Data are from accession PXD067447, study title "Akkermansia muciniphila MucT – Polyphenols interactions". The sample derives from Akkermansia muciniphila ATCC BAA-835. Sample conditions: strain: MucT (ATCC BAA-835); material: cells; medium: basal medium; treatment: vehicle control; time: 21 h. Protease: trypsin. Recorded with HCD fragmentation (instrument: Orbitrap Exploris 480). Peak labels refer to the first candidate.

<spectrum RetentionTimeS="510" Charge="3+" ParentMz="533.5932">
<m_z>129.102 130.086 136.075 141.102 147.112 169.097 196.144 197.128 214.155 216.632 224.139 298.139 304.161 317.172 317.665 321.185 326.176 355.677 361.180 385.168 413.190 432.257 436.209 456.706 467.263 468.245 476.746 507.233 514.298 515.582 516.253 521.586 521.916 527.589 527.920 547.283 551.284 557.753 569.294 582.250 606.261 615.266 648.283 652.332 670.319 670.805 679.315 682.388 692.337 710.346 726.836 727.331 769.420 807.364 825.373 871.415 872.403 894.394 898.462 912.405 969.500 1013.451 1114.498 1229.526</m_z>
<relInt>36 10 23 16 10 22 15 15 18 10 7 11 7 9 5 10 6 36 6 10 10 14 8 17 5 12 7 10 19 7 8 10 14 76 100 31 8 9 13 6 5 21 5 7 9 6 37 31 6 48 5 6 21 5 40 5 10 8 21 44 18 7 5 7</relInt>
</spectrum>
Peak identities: precursor-NH3(3+) = 527.920, precursor-H2O(3+) = 527.589, y5 = 710.346, y7 = 912.405, y6 = 825.373, y11(2+) = 679.315, y1-H2O = 129.102, y5(2+) = 355.677, y4 = 547.283, Y immonium = 136.075, y10(2+) = 615.266, a2 = 214.155, y7(2+) = 456.706, y3 = 432.257, b5-NH3 = 569.294, b4-NH3 = 468.245, y3(2+) = 216.632, y1 = 147.112, b8-NH3 = 872.403, y1-NH3 = 130.086, y8(2+) = 507.233, y6(2+) = 413.190, y9(2+) = 557.753, b8-H2O(2+) = 436.209, y7-H2O = 894.394, y10 = 1229.526, y8 = 1013.451, b2-H2O = 224.139, y11-NH3(2+) = 670.805, y5-H2O = 692.337, y6-H2O = 807.364, b8-H2O = 871.415, b12(2+) = 726.836, y9 = 1114.498, y10-H2O(2+) = 606.261, b4-H2O = 467.263
Peptide call: QIKDTTSDYDREK (confidence 99%)
Formula: C66H107N19O27
Theoretical neutral mass: 1597.7584 Da
Precursor mass error: -0.4 ppm
Share of listed intensity explained: 69%
Backbone bonds with an ion: 10 of 12
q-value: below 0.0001
Source protein: Chaperonin GroEL (groEL, B2UKV8)
Position in protein: 351-363
Protein's organism: Akkermansia muciniphila
Residues whose order the peaks leave open: Q1-I2, R11-E12